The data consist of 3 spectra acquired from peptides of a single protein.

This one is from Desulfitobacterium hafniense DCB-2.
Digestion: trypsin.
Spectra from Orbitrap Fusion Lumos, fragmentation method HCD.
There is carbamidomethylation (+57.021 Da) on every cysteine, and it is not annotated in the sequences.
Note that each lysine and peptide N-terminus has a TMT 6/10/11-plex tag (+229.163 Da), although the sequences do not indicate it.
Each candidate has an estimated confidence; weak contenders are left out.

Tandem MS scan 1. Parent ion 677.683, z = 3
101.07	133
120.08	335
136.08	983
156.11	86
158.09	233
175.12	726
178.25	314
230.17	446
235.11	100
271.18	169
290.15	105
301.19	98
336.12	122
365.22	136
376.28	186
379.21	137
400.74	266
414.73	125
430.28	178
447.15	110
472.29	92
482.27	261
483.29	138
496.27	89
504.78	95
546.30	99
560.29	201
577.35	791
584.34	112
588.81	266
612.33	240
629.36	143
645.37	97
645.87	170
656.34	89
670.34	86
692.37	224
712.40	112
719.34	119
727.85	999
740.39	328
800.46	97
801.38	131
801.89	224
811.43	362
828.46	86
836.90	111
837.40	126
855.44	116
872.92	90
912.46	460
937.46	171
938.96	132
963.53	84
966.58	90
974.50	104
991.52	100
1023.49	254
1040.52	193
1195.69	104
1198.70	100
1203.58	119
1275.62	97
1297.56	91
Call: NREQAYQGYDFAALR, probability 0.99
Peaks accounted for:
101.07	133	imm. Q
120.08	335	imm. F
136.08	983	imm. Y
156.11	86	none
158.09	233	y1-NH3
175.12	726	y1
178.25	314	none
230.17	446	intact tag
235.11	100	internal AY
271.18	169	y2-NH3
290.15	105	internal FAA
301.19	98	none
336.12	122	internal GYD
365.22	136	none
376.28	186	none
379.21	137	b4^2
400.74	266	none
414.73	125	b5^2
430.28	178	y4
447.15	110	none
472.29	92	none
482.27	261	none
483.29	138	b2-NH3
496.27	89	b6^2
504.78	95	none
546.30	99	none
560.29	201	b7^2
577.35	791	y5
584.34	112	none
588.81	266	b8^2
612.33	240	b3-NH3
629.36	143	b3
645.37	97	none
645.87	170	none
656.34	89	none
670.34	86	b9^2
692.37	224	y6
712.40	112	none
719.34	119	b10-NH3^2
727.85	999	b10^2
740.39	328	b4-NH3
800.46	97	a5
801.38	131	b11^2
801.89	224	b11^2+i
811.43	362	b5-NH3
828.46	86	b5
836.90	111	b12^2
837.40	126	b12^2+i
855.44	116	y7
872.92	90	none
912.46	460	y8
937.46	171	none
938.96	132	none
963.53	84	a6
966.58	90	none
974.50	104	b6-NH3
991.52	100	b6
1023.49	254	y9-NH3
1040.52	193	y9
1195.69	104	none
1198.70	100	none
1203.58	119	y10
1275.62	97	none
1297.56	91	none

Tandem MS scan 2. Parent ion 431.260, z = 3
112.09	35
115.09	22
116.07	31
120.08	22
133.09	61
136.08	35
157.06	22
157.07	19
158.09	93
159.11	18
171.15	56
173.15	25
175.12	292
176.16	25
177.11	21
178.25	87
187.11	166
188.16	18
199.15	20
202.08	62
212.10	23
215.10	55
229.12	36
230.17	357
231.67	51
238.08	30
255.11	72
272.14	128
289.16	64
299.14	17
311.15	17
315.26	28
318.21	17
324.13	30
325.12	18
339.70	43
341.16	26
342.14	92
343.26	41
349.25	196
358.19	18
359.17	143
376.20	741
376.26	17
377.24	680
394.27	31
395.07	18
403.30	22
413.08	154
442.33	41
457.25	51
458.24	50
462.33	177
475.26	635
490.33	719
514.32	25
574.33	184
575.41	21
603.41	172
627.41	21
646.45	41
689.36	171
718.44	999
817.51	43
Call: FILDVVSNR, probability 0.99
Peaks accounted for:
112.09	35	imm. R-NH3
115.09	22	none
116.07	31	none
120.08	22	imm. F
133.09	61	none
136.08	35	none
157.06	22	none
157.07	19	none
158.09	93	y1-NH3
159.11	18	internal VS-CO
171.15	56	internal VV-CO
173.15	25	none
175.12	292	y1
176.16	25	none
177.11	21	none
178.25	87	none
187.11	166	internal VS
188.16	18	none
199.15	20	internal VV
202.08	62	internal SN
212.10	23	none
215.10	55	internal DV
229.12	36	internal LD
230.17	357	intact tag
231.67	51	none
238.08	30	none
255.11	72	none
272.14	128	y2-NH3
289.16	64	y2
299.14	17	none
311.15	17	none
315.26	28	none
318.21	17	none
324.13	30	none
325.12	18	none
339.70	43	none
341.16	26	none
342.14	92	none
343.26	41	none
349.25	196	a1
358.19	18	y3-H2O
359.17	143	y3-NH3
376.20	741	y3
376.26	17	none
377.24	680	b1
394.27	31	none
395.07	18	none
403.30	22	none
413.08	154	none
442.33	41	none
457.25	51	y4-H2O
458.24	50	y4-NH3
462.33	177	a2
475.26	635	y4
490.33	719	b2
514.32	25	none
574.33	184	y5
575.41	21	a3
603.41	172	b3
627.41	21	none
646.45	41	none
689.36	171	y6
718.44	999	b4
817.51	43	b5

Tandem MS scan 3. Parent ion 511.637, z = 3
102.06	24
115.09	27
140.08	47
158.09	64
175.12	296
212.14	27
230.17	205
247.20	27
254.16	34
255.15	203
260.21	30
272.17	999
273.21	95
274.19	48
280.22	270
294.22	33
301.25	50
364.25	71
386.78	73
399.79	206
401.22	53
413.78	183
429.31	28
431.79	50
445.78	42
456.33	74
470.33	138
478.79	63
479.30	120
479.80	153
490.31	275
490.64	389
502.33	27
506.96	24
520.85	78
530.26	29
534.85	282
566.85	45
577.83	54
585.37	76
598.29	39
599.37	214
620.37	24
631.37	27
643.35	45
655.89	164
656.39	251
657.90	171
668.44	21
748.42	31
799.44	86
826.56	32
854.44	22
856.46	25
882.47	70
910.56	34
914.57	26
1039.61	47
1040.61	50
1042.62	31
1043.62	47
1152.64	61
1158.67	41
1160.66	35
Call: KM[Oxidation]GVIEEPR, probability 0.99
Peaks accounted for:
102.06	24	imm. E
115.09	27	none
140.08	47	none
158.09	64	y1-NH3
175.12	296	y1
212.14	27	none
230.17	205	intact tag
247.20	27	none
254.16	34	y2-H2O
255.15	203	y2-NH3
260.21	30	none
272.17	999	y2
273.21	95	none
274.19	48	none
280.22	270	none
294.22	33	b1^2
301.25	50	none
364.25	71	none
386.78	73	none
399.79	206	none
401.22	53	y3
413.78	183	none
429.31	28	none
431.79	50	none
445.78	42	b4^2
456.33	74	none
470.33	138	none
478.79	63	none
479.30	120	none
479.80	153	none
490.31	275	parent-CH4SO^3
490.64	389	parent-CH4SO^3+i
502.33	27	b5^2
506.96	24	none
520.85	78	none
530.26	29	y4
534.85	282	none
566.85	45	b6^2
577.83	54	none
585.37	76	none
598.29	39	none
599.37	214	none
620.37	24	none
631.37	27	b7^2
643.35	45	y5
655.89	164	none
656.39	251	none
657.90	171	none
668.44	21	none
748.42	31	none
799.44	86	y7
826.56	32	b4-CH4SO
854.44	22	none
856.46	25	none
882.47	70	y8-CH4SO
910.56	34	none
914.57	26	none
1039.61	47	none
1040.61	50	none
1042.62	31	none
1043.62	47	none
1152.64	61	none
1158.67	41	none
1160.66	35	none

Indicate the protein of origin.
4Fe-4S ferredoxin-type domain-containing protein (Dhaf_3083, B8G045).

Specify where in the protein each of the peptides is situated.
NREQAYQGYDFAALR (33-47), FILDVVSNR (400-408), KMGVIEEPR (616-624).

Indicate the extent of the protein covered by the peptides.
covered=33; length=717 residues; coverage=5%